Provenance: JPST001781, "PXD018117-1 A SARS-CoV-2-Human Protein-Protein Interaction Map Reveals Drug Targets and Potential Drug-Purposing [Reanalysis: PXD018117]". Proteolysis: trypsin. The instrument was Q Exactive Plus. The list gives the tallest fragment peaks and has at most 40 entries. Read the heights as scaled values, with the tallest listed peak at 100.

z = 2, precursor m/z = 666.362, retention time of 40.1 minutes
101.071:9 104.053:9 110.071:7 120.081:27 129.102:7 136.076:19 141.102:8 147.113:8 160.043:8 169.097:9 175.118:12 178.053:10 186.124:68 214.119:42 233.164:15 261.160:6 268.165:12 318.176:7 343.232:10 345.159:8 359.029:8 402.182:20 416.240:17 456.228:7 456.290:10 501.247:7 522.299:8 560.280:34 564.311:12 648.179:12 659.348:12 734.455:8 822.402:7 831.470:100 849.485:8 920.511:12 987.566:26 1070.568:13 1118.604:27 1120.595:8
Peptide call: NVMGVPAVFVNGK
Match probability: 99%
Alternatives: nothing close
PTMs: none | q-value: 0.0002 | Precursor neutral mass: 1330.709 Da
Fragment assignments:
831.470 y8
186.124 a2
214.119 b2
120.081 F immonium
1118.604 y11
987.566 y10
402.182 b4
416.240 y8^2
564.311 y5
268.165 int. VPA
104.053 M immonium
169.097 int. PA
147.113 y1
345.159 b3
141.102 int. PA-CO
318.176 y3
129.102 y1-H2O
501.247 b5